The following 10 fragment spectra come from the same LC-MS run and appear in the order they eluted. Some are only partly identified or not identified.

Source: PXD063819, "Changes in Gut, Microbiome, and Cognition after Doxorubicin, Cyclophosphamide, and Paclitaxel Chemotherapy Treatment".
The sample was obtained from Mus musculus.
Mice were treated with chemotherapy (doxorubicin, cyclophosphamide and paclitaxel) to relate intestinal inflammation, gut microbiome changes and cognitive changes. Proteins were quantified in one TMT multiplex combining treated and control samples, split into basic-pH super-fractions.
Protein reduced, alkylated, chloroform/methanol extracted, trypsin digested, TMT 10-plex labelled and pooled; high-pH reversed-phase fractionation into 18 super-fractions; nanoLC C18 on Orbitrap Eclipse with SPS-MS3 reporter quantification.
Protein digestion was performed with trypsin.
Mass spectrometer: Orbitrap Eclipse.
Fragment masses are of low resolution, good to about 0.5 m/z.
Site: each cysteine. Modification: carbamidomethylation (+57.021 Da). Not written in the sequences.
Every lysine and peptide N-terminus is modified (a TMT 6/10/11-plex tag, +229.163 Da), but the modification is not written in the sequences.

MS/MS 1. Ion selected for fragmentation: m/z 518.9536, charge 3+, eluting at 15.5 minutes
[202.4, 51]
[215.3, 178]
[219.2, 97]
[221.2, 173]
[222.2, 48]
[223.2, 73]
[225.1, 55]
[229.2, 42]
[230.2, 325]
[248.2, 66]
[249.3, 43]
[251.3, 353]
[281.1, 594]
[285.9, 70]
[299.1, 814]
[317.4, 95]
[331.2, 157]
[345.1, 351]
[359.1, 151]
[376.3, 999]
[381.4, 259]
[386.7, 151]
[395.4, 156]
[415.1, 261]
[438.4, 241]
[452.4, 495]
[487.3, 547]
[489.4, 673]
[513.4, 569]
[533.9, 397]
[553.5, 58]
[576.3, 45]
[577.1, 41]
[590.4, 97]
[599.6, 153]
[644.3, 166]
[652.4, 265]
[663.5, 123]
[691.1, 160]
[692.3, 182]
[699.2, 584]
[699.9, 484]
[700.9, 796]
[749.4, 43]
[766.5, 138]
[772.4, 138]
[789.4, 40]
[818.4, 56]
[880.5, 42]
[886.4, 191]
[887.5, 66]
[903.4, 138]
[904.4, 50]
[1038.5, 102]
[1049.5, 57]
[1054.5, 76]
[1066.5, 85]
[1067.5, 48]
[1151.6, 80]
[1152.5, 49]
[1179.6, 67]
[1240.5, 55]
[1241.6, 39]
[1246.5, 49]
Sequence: RDCQNYIK, 99%
PTMs: only the fixed ones | Chemical formula: C61[13C]8H113N17[15N]2O19S | Calculated monoisotopic mass: 1553.8390 Da | Precursor mass error: -0.0 ppm | Observed mass: 1553.839 Da
Annotated peaks: 251.3: b_2^2+ | 331.2: b_3^2+ | 376.3: y_1 | 395.4: b_4^2+ | 452.4: b_5^2+ | 489.4: y_2 | 513.4: prec-H2O^3+ | 533.9: b_6^2+ | 576.3: y_7-H2O^2+ | 590.4: b_7^2+ | 644.3: b_3-NH3 | 652.4: y_3 | 766.5: y_4 | 772.4: b_4-NH3 | 789.4: b_4 | 886.4: b_5-NH3 | 887.5: b_5-NH3 isotope | 903.4: b_5 | 904.4: b_5 isotope | 1049.5: b_6-NH3 | 1054.5: y_6 | 1066.5: b_6 | 1067.5: b_6 isotope | 1179.6: b_7

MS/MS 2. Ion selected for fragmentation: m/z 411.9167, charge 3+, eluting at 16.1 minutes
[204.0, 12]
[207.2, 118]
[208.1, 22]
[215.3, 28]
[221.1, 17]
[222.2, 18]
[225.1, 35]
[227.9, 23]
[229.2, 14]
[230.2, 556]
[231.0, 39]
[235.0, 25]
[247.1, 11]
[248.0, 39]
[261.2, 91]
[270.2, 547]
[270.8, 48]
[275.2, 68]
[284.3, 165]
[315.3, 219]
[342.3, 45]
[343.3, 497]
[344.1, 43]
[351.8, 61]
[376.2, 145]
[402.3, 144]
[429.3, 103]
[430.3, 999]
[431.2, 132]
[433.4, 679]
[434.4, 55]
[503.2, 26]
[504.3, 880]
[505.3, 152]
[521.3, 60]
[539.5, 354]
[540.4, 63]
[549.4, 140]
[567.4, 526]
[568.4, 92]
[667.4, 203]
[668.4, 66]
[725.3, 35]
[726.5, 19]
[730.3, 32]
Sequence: ISHYAGK, 99%
PTMs: only the fixed ones | Chemical formula: C51[13C]8H94N12[15N]2O14 | Calculated monoisotopic mass: 1232.7283 Da | Precursor mass error: -0.0 ppm | Observed mass: 1232.728 Da
Annotated peaks: 284.3: b_3^2+ | 315.3: a_1 | 343.3: b_1 | 376.2: y_1 | 402.3: a_2 | 430.3: b_2 | 431.2: b_2 isotope | 433.4: y_2 | 434.4: y_2 isotope | 504.3: y_3 | 505.3: y_3 isotope | 539.5: a_3 | 549.4: b_3-H2O | 567.4: b_3 | 568.4: b_3 isotope | 667.4: y_4 | 668.4: y_4 isotope | 730.3: b_4

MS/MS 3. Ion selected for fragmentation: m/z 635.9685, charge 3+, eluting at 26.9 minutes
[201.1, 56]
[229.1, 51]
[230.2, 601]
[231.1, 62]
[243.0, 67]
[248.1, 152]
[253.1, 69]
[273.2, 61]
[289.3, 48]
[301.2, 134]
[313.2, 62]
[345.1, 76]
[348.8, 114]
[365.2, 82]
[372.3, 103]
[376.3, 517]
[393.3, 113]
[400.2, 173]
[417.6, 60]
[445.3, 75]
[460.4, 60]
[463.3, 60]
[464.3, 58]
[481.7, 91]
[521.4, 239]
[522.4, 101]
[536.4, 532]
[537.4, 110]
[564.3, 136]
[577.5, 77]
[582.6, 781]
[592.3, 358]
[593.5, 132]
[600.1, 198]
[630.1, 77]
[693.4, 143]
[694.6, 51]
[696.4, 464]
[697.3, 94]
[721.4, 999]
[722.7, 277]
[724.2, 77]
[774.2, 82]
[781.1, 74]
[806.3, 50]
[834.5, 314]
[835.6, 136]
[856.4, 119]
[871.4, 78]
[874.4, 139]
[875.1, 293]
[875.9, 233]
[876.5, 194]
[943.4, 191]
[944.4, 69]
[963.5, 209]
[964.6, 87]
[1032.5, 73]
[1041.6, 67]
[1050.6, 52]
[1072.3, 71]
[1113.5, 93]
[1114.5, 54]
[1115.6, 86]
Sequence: YQAELESCCCK, 99%
PTMs: only the fixed ones | Chemical formula: C73[13C]8H130N18[15N]2O26S3 | Calculated monoisotopic mass: 1904.8836 Da | Precursor mass error: +0.0 ppm | Observed mass: 1904.884 Da
Annotated peaks: 348.8: y_3^2+ | 365.2: a_1 | 376.3: y_1 | 393.3: b_1 | 463.3: y_5-H2O^2+ | 521.4: b_2 | 522.4: b_2 isotope | 536.4: y_2 | 537.4: y_2 isotope | 564.3: a_3 | 592.3: b_3 | 693.4: y_9^2+ or a_4 | 696.4: y_3 | 697.3: y_3 isotope | 721.4: b_4 | 834.5: b_5 | 835.6: b_5 isotope | 856.4: y_4 | 943.4: y_5 | 944.4: y_5 isotope | 963.5: b_6 | 964.6: b_6 isotope | 1032.5: b_7-H2O | 1050.6: b_7 | 1072.3: y_6

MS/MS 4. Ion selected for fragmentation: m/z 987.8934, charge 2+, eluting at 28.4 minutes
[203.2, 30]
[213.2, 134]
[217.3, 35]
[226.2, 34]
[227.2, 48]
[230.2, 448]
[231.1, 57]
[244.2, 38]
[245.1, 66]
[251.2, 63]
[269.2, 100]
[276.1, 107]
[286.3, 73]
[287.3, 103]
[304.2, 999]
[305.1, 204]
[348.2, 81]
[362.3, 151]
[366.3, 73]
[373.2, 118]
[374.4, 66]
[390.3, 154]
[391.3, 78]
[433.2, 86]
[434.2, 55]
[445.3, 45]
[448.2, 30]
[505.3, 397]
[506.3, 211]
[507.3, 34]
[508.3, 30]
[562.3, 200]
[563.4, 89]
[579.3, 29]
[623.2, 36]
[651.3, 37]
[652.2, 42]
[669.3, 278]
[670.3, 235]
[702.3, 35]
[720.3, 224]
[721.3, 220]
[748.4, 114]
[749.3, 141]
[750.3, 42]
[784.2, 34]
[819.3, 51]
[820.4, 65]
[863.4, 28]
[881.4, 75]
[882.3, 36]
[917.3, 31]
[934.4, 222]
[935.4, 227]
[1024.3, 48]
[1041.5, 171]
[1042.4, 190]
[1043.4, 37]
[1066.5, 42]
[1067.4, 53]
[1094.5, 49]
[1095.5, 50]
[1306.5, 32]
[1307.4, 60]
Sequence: CDGWADCPDYSDER, 99%
PTMs: only the fixed ones | Chemical formula: C78[13C]4H116N21[15N]O31S2 | Calculated monoisotopic mass: 1973.7723 Da | Precursor mass error: -0.0 ppm | Observed mass: 1973.772 Da
Annotated peaks: 286.3: y_2-H2O | 287.3: y_2-NH3 | 304.2: y_2 | 362.3: a_1 | 390.3: b_1 | 505.3: b_2 | 562.3: b_3 | 563.4: b_3 isotope | 651.3: y_5-H2O | 652.2: y_5-NH3 | 669.3: y_5 | 720.3: a_4 | 748.4: b_4 | 819.3: b_5 | 863.4: y_7-H2O | 881.4: y_7 | 882.3: y_7 isotope | 934.4: b_6 | 1041.5: y_8 | 1066.5: a_7 | 1094.5: b_7 | 1306.5: b_9

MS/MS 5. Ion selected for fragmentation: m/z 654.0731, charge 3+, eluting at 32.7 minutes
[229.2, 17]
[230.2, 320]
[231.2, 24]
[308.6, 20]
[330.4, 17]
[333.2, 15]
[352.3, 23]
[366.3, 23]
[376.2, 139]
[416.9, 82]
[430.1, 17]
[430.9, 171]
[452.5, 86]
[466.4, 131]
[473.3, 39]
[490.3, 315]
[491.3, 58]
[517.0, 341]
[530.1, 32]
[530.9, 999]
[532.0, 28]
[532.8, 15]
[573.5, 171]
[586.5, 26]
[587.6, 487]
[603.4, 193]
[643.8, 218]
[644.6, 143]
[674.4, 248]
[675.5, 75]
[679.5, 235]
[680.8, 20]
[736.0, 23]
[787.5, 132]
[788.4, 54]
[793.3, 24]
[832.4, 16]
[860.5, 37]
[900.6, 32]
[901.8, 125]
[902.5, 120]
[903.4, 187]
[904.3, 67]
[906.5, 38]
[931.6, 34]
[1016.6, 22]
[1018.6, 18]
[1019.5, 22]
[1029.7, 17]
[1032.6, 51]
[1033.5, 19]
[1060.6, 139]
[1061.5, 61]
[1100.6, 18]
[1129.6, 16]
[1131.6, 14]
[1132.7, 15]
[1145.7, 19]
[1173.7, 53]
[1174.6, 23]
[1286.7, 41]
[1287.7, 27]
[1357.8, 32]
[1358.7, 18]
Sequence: GKSEAEILAINK, 99%
PTMs: only the fixed ones | Chemical formula: C79[13C]12H157N18[15N]3O25 | Calculated monoisotopic mass: 1959.1973 Da | Precursor mass error: +0.1 ppm | Observed mass: 1959.197 Da
Annotated peaks: 366.3: b_3^2+ | 376.2: y_1 | 430.9: b_4^2+ | 466.4: b_5^2+ | 473.3: y_2-NH3 | 490.3: y_2 | 491.3: y_2 isotope | 530.9: b_6^2+ | 587.6: b_7^2+ | 603.4: y_3 | 643.8: b_8^2+ | 674.4: y_4 | 675.5: y_4 isotope | 679.5: b_9^2+ | 736.0: b_10^2+ | 787.5: y_5 | 788.4: y_5 isotope | 860.5: b_4 | 900.6: y_6 | 931.6: b_5 | 1029.7: y_7 | 1060.6: b_6 | 1061.5: b_6 isotope | 1100.6: y_8 | 1173.7: b_7 | 1174.6: b_7 isotope | 1286.7: b_8 | 1287.7: b_8 isotope | 1357.8: b_9 | 1358.7: b_9 isotope

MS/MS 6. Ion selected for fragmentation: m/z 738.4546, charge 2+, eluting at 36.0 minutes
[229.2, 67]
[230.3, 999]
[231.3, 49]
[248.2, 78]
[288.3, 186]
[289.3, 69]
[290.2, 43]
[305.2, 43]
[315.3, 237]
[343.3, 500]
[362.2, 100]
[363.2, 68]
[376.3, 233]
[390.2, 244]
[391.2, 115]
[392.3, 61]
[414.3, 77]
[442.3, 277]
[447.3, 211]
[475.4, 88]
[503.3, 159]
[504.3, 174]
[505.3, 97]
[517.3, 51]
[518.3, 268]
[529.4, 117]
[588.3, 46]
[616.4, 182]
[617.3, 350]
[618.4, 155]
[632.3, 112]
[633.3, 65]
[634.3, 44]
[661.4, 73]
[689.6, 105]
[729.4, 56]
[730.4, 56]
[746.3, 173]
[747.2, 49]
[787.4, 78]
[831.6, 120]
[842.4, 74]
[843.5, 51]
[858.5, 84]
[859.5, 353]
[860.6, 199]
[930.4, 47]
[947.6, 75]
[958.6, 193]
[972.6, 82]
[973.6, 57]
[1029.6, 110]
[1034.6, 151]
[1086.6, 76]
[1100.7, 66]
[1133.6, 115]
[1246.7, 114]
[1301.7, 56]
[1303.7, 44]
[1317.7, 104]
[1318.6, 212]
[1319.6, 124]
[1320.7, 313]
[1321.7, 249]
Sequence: LVSCGLVAAK, 99%
PTMs: only the fixed ones | Chemical formula: C60[13C]8H120N14[15N]2O17S | Calculated monoisotopic mass: 1474.8947 Da | Precursor mass error: -0.0 ppm | Observed mass: 1474.895 Da
Annotated peaks: 315.3: a_1 | 343.3: b_1 | 376.3: y_1 | 414.3: a_2 | 442.3: b_2 | 447.3: y_2 | 518.3: y_3 | 529.4: b_3 | 617.3: y_4 | 618.4: y_4 isotope | 661.4: a_4 | 746.3: b_5 | 747.2: b_5 isotope | 787.4: y_6 | 842.4: b_6-NH3 | 843.5: b_6-NH3 isotope | 859.5: b_6 | 860.6: b_6 isotope | 947.6: y_7 | 958.6: b_7 | 1029.6: b_8 | 1034.6: y_8 | 1100.7: b_9 | 1133.6: y_9

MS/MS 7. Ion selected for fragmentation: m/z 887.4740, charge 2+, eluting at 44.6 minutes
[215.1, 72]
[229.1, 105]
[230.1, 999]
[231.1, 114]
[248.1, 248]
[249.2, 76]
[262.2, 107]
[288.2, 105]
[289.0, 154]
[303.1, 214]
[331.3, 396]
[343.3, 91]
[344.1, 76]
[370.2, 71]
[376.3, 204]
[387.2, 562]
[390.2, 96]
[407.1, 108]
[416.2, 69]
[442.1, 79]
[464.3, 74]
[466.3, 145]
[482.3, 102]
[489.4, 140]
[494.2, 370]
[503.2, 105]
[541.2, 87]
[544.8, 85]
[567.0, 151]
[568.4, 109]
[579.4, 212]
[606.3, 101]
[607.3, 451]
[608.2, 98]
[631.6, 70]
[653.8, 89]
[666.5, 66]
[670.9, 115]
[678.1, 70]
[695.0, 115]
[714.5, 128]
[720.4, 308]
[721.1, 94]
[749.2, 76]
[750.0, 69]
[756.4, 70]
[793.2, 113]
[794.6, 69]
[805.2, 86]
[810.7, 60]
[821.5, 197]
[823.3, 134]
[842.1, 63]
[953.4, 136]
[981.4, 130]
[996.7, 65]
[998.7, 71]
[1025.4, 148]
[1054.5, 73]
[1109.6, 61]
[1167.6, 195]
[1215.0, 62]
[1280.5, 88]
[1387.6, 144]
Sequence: TYIITCQYDVLR, 99%
PTMs: only the fixed ones | Chemical formula: C77[13C]4H129N18[15N]O23S | Calculated monoisotopic mass: 1772.9334 Da | Precursor mass error: +0.0 ppm | Observed mass: 1772.933 Da
Annotated peaks: 288.2: y_2 | 303.1: a_1 | 331.3: b_1 | 370.2: y_3-NH3 | 387.2: y_3 | 466.3: a_2 | 494.2: b_2 | 579.4: a_3 | 607.3: b_3 | 608.2: b_3 isotope | 720.4: b_4 | 821.5: b_5 | 953.4: y_7 | 981.4: b_6 | 1054.5: y_8 | 1109.6: b_7 | 1167.6: y_9 | 1280.5: y_10 | 1387.6: b_9

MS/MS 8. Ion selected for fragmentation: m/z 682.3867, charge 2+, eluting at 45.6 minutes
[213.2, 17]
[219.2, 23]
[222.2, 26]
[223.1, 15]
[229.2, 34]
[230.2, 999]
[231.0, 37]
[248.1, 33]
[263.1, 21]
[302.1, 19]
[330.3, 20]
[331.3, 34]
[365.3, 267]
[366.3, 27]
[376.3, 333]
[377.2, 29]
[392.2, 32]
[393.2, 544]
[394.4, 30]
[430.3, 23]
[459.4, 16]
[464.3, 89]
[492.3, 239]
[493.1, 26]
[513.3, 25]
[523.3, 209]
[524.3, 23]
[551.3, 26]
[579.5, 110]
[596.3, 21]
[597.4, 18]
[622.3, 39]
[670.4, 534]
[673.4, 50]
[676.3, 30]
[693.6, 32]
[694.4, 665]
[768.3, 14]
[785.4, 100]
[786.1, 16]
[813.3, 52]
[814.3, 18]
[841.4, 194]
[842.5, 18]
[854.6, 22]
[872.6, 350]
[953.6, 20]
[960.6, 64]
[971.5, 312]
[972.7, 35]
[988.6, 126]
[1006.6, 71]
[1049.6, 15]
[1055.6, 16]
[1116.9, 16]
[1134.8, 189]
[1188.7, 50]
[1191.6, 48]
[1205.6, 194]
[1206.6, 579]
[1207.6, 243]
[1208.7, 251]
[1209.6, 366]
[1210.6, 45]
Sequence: YVSDFFK, 99%
PTMs: only the fixed ones | Chemical formula: C61[13C]8H100N10[15N]2O16 | Calculated monoisotopic mass: 1362.7589 Da | Precursor mass error: -0.1 ppm | Observed mass: 1362.759 Da
Annotated peaks: 365.3: a_1 | 376.3: y_1 | 377.2: y_1 isotope | 393.2: b_1 | 394.4: b_1 isotope | 464.3: a_2 | 492.3: b_2 | 493.1: b_2 isotope | 523.3: y_2 | 524.3: y_2 isotope | 551.3: a_3 | 579.5: b_3 | 670.4: y_3 | 673.4: prec-H2O^2+ | 676.3: b_4-H2O | 694.4: b_4 | 785.4: y_4 | 813.3: a_5 | 841.4: b_5 | 842.5: b_5 isotope | 872.6: y_5 | 960.6: a_6 | 971.5: y_6 | 972.7: y_6 isotope | 988.6: b_6

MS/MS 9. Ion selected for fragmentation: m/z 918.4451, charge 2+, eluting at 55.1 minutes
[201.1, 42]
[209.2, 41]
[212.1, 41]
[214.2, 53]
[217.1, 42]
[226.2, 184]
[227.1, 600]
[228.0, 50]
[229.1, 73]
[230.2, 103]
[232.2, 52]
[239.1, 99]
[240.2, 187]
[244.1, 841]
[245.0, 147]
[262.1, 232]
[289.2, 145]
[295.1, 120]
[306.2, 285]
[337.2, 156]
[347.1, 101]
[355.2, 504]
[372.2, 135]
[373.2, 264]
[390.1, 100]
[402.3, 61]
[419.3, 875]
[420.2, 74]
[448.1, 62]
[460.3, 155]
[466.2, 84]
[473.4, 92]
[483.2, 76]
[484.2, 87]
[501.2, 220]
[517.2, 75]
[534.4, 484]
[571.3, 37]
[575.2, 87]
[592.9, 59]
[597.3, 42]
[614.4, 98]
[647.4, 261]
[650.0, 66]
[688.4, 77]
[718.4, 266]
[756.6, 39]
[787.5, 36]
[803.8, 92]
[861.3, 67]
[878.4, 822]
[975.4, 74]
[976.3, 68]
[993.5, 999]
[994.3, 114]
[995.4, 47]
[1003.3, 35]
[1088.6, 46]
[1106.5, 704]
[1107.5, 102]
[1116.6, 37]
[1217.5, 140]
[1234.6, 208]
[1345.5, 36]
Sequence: MFWSPATWNSHSR, 45%
Observed mass: 1834.876 Da
Annotated peaks: 244.1: y_2-H2O | 262.1: y_2 | 878.4: b_5

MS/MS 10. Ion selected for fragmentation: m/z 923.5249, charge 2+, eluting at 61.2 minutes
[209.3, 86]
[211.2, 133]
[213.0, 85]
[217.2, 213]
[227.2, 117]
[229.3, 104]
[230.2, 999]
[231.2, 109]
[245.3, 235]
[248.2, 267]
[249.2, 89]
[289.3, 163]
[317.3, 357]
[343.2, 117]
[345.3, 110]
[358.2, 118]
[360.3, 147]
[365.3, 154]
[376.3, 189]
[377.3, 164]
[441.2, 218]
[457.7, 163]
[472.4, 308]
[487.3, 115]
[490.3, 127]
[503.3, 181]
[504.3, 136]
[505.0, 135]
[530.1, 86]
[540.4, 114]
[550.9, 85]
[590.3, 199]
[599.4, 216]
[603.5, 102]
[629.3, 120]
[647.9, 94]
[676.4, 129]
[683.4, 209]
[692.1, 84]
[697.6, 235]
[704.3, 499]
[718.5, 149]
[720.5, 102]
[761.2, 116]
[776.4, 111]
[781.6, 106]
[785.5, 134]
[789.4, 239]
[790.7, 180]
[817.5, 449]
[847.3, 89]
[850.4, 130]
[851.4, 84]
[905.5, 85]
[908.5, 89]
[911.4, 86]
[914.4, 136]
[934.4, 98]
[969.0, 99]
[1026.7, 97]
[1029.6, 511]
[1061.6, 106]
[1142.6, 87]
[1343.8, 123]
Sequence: SWSNIPFITVPLSR, 99%
PTMs: only the fixed ones | Chemical formula: C84[13C]4H137N20[15N]O22 | Calculated monoisotopic mass: 1845.0352 Da | Precursor mass error: +0.0 ppm | Observed mass: 1845.035 Da
Annotated peaks: 289.3: a_1 | 317.3: b_1 | 358.2: y_3-NH3 | 472.4: y_4 | 503.3: b_2 | 590.3: b_3 | 676.4: a_4 | 704.3: b_4 | 785.5: y_7 | 789.4: a_5 | 817.5: b_5 | 1029.6: y_9 | 1061.6: b_7 | 1142.6: y_10 | 1343.8: y_12